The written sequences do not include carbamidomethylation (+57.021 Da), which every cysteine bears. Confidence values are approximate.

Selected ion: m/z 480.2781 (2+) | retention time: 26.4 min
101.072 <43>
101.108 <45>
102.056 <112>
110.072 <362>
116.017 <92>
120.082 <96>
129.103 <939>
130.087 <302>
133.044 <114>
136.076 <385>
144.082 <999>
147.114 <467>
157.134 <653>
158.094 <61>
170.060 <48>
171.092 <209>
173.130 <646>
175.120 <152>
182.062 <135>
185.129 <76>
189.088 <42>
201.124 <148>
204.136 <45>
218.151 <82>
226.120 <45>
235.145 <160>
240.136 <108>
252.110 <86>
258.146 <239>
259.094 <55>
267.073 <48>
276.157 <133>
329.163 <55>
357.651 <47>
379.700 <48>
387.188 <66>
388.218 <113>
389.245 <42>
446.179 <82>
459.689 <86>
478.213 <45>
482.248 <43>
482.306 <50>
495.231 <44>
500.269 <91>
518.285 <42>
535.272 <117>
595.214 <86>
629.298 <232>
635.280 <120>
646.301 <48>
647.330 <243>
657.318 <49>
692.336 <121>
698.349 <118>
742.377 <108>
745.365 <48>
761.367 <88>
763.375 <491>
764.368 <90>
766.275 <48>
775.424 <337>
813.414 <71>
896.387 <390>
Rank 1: AIKEEIEK (99%)
PTMs: none; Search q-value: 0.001; Protein: Bfr1p (BFR1, Q5AMT7); Order taken from the database: A1-I2
Peaks accounted for: 101.11 is K immonium, 102.06 is E immonium, 129.10 is y1-H2O, 130.09 is y1-NH3, 147.11 is y1, 157.13 is a2, 185.13 is b2, 258.15 is y2-H2O, 276.16 is y2, 379.70 is y6-NH3++, 387.19 is int. KEE, 388.22 is y6++, 389.25 is y3, 518.29 is y4, 647.33 is y5, 775.42 is y6

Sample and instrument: The sample is from Candida albicans. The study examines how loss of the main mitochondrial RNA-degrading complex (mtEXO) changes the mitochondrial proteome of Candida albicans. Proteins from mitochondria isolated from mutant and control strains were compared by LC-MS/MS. The sample: material: isolated mitochondria; extract: FASP trypsin digest. The protease used was trypsin. Data were collected with HCD fragmentation on LTQ Orbitrap Elite.